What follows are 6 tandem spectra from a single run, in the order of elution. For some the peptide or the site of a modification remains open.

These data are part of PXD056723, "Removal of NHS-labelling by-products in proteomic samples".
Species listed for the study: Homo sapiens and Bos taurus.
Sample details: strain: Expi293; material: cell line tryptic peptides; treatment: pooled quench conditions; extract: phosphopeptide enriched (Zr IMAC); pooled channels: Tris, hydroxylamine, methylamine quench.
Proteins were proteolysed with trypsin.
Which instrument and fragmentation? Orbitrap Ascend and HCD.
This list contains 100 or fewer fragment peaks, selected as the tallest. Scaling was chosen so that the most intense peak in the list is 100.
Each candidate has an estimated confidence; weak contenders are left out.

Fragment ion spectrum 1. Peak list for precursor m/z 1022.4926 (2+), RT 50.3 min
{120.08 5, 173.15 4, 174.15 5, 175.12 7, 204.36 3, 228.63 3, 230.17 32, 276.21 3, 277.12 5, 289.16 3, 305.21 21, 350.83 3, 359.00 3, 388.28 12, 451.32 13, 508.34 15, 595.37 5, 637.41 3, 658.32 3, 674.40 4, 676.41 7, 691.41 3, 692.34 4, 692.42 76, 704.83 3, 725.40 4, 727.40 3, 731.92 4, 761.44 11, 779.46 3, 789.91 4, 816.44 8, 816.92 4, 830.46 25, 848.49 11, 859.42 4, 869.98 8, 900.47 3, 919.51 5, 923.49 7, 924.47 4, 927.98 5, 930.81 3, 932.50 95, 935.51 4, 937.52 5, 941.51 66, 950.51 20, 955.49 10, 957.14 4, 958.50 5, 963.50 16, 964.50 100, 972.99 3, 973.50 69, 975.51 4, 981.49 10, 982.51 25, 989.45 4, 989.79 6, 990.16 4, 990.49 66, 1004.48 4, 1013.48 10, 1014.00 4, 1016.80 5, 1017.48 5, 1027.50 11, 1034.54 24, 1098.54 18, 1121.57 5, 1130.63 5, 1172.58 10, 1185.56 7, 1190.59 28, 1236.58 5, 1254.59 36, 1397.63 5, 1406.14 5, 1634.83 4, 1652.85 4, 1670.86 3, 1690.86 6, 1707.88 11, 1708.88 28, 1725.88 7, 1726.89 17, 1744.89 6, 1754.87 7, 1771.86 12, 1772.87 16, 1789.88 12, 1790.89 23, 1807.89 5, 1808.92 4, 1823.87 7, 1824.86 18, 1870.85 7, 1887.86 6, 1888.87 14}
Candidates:
* [Acetyl]-M[Oxidation]FEEK[TMTpro]ASS[Phospho]PSGK[TMTpro] (prob. 0.99)
Ion assignments:
120.08  F immonium
305.21  intact tag
451.32  y1
508.34  y2
595.37  y3
674.40  y4-H2O
676.41  y8-H3PO4 2+
692.42  y4
725.40  y8 2+
761.44  y5-H3PO4
789.91  y9 2+
859.42  y5
919.51  y7-H3PO4
927.98  y11 2+
963.50  b5-CH4SO
973.50  precursor-H3PO4 2+
990.49  precursor-CH4SO 2+
1013.48  precursor-H2O 2+
1017.48  y7
1027.50  b5
1034.54  b6-CH4SO
1098.54  b6
1121.57  b7-CH4SO
1185.56  b7
1254.59  b8-H3PO4
1690.86  y10-NH3
1707.88  y10

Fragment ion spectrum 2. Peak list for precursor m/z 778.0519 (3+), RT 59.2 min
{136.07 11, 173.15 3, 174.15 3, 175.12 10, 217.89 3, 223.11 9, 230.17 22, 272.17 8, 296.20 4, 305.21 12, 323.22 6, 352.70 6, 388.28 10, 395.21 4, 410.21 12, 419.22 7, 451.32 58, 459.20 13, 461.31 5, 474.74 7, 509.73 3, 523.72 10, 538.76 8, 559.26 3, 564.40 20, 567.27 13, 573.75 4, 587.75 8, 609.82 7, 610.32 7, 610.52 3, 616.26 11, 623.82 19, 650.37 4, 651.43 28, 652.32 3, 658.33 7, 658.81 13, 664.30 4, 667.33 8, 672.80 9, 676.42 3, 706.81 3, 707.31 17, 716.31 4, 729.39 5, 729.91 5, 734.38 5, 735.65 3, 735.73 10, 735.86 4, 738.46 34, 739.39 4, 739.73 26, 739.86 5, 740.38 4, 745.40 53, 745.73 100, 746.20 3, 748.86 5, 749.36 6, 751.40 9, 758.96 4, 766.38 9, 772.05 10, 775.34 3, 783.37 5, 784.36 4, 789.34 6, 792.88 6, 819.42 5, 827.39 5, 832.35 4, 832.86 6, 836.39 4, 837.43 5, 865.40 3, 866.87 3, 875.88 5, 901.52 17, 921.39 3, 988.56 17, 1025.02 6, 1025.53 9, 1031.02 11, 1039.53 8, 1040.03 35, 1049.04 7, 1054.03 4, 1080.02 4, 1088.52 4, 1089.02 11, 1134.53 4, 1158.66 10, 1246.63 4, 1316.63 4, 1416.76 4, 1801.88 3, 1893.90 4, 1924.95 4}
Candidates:
* [TMTpro]-RSSS[Phospho]DEQGLSYSSLK[TMTpro] (prob. 0.45)
* [TMTpro]-RS[Phospho]SSDEQGLSYSSLK[TMTpro] (prob. 0.30)
* [TMTpro]-RSS[Phospho]SDEQGLSYSSLK[TMTpro] (prob. 0.25)
Ion assignments for the leading candidate:
136.07  Y immonium
305.21  intact tag
352.70  b4-H3PO4 2+
410.21  b5-H3PO4 2+
451.32  y1
459.20  b5 2+
461.31  b1
474.74  b6-H3PO4 2+
523.72  b6 2+
538.76  b7-H3PO4 2+
564.40  y2
567.27  b8-H3PO4 2+
587.75  b7 2+
616.26  b8 2+
623.82  b9-H3PO4 2+
651.43  y3
667.33  b10-H3PO4 2+
672.80  b9 2+
707.31  b10-H2O 2+
738.46  y4
745.40  precursor-H3PO4 3+
745.73  precursor-H3PO4 3+ iso1
748.86  b11-H3PO4 2+
749.36  b11-H3PO4 2+ iso1
772.05  precursor-H2O 3+
784.36  b4-H2O
789.34  b11-NH3 2+
819.42  b5-H3PO4
832.35  b12-H2O 2+
832.86  b12-NH3 2+
875.88  b13-H2O 2+
901.52  y5
988.56  y6
1158.66  y8
1246.63  b9-H3PO4

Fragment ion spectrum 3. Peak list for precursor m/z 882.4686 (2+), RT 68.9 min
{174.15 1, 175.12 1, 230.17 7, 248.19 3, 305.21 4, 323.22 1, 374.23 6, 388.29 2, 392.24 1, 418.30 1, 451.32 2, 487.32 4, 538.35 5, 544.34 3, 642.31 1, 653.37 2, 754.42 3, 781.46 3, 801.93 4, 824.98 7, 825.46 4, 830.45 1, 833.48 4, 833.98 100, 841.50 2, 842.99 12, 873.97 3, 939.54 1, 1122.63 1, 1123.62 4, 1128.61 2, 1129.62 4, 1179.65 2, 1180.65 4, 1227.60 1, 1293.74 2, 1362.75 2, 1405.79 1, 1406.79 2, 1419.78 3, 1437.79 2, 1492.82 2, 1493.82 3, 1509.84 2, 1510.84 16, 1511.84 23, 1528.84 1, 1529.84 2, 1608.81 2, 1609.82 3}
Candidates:
* [TMTpro]-S[Phospho]LGPSLATDK[TMTpro]S (prob. 0.90)
Ion assignments:
305.21  intact tag
487.32  b2-H3PO4
538.35  y2
544.34  b3-H3PO4
642.31  b3
653.37  y3
754.42  y4
825.46  y5
833.48  precursor-H3PO4 2+
841.50  b6-H3PO4
1122.63  y8
1128.61  b9-H3PO4
1179.65  y9

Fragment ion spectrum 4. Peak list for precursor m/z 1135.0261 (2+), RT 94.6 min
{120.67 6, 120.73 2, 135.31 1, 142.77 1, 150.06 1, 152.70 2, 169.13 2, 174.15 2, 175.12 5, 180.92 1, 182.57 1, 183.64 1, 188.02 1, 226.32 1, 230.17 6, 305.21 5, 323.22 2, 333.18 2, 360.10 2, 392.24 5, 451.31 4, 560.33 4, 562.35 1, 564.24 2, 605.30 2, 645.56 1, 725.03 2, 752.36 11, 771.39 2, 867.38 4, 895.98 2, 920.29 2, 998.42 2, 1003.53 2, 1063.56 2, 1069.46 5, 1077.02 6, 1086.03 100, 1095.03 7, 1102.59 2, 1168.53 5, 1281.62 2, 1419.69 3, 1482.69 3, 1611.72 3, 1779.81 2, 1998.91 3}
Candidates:
* [TMTpro]-SVS[Phospho]ENSLVAMDFSGQTGR (prob. 0.98)
Ion assignments:
175.12  y1
305.21  intact tag
333.18  y3
392.24  b1
560.33  b3-H3PO4
605.30  y6
752.36  y7
867.38  y8
998.42  y9
1003.53  b7-H3PO4
1069.46  y10
1086.03  precursor-H3PO4 2+
1102.59  b8-H3PO4
1168.53  y11
1281.62  y12
1419.69  b11-H3PO4
1482.69  y14
1611.72  y15
1779.81  y17-H3PO4

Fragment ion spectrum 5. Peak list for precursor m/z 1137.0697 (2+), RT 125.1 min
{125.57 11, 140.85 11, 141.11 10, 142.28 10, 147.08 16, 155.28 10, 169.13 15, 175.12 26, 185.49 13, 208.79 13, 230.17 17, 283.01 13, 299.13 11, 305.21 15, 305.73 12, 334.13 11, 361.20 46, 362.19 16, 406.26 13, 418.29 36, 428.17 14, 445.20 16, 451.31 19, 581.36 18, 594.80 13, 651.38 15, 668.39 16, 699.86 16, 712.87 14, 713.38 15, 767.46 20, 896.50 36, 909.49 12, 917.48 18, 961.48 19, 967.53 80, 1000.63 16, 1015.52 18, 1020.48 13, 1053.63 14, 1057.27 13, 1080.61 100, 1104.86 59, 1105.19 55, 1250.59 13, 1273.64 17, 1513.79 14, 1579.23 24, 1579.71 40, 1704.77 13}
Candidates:
* [TMTpro]-IYSVEALPVAAVNVQS[Phospho]TQ (prob. 0.75)
* [TMTpro]-IYSVEALPVAAVNVQST[Phospho]Q (prob. 0.15)
Ion assignments for the leading candidate:
147.08  y1
305.21  intact tag
418.29  b1
445.20  y4-H3PO4
581.36  b2
668.39  b3
767.46  b4
896.50  b5
967.53  b6
1080.61  b7

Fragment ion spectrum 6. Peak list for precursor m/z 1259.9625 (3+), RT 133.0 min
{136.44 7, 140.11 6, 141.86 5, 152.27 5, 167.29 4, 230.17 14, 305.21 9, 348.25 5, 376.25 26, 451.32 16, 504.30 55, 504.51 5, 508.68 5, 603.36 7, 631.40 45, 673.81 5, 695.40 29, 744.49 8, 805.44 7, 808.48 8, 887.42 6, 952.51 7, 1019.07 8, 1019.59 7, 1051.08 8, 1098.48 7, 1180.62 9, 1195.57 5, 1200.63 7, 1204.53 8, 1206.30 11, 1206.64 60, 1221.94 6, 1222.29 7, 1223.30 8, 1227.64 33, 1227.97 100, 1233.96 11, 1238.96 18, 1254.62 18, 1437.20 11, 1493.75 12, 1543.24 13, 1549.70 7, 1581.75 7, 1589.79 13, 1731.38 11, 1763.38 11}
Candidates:
* [TMTpro]-AQPFGFIDS[Phospho]DTDAEEERIPATPVVIPM[Oxidation]K[TMTpro] (prob. 0.40)
* [TMTpro]-AQPFGFIDSDTDAEEERIPAT[Phospho]PVVIPM[Oxidation]K[TMTpro] (prob. 0.35)
* [TMTpro]-AQPFGFIDSDT[Phospho]DAEEERIPATPVVIPM[Oxidation]K[TMTpro] (prob. 0.10)
Ion assignments for the leading candidate:
305.21  intact tag
348.25  a1
376.25  b1
451.32  y1
504.30  b2
631.40  y3-CH4SO
695.40  y3
744.49  y4-CH4SO
805.44  b5
808.48  y4
952.51  b6
1180.62  b8
1581.75  b26-H2O 2+